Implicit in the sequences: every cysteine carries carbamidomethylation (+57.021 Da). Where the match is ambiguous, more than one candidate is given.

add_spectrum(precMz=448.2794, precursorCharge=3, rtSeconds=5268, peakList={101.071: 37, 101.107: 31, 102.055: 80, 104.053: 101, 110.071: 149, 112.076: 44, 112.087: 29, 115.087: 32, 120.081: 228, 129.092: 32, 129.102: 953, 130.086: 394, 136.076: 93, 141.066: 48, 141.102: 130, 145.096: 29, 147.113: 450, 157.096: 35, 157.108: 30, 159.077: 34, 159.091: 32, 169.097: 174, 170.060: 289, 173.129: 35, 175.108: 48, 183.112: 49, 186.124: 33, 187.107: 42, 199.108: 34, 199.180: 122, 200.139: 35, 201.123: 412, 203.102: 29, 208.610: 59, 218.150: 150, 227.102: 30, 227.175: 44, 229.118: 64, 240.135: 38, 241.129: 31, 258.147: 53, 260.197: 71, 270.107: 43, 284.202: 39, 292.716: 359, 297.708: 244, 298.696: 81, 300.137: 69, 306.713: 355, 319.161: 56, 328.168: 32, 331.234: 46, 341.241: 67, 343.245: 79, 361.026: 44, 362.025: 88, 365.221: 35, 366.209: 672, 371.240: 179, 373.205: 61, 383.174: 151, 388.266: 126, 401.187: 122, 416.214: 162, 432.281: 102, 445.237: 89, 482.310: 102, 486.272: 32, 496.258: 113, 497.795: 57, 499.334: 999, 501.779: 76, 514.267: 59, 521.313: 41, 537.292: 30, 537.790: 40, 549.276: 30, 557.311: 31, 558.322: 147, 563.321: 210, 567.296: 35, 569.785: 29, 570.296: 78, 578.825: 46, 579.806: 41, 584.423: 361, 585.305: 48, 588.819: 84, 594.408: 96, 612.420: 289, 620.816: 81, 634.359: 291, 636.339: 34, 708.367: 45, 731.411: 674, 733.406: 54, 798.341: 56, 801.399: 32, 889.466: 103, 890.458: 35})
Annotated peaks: y1 +K (147.113), y2 +A (218.150), y3 +I (331.234), y4 +T (432.281), y5 +M (563.321), y6 +A (634.359), y7 +P (731.411), y7^2 (366.209), b3 +RTL (371.240), b3^2 (186.124), b4 +K (499.334), b5 +I (612.420), b5^2 (306.713), y1-18 (129.102), y1-17 (130.086), y2-18 (200.139), y2-17 (201.123), b2-17 (241.129), b4-17 (482.310), b5-18 (594.408), b5-18^2 (297.708), b9-18^2 (497.795), a3 (343.245), a5 (584.423), int PA-28 (141.102), int PA (169.097), int PAM (300.137), int PAMT (401.187), int PAMTI (514.267), int PAMTIA (585.305), immonium K (101.107), immonium M (104.053), immonium R-17 (112.087)
First choice: RTLKIPAMTIAK
Certainty: secure, 99%
Other contenders: nothing close
Elemental formula: C60H111N17O15S
Calculated monoisotopic mass: 1341.8166 Da
Explained intensity: 63%
Protein: 60 kDa heat shock protein, mitochondrial (HSPD1, P10809)
Organism: Homo sapiens

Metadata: This one is from Homo sapiens. Recorded for this sample: material: brain; extract: sarkosyl-insoluble fraction; clinical group: Parkinson's disease; method: label-free LC-MS/MS, Q Exactive Plus. Digestion enzyme: trypsin. Which fragmentation method? HCD.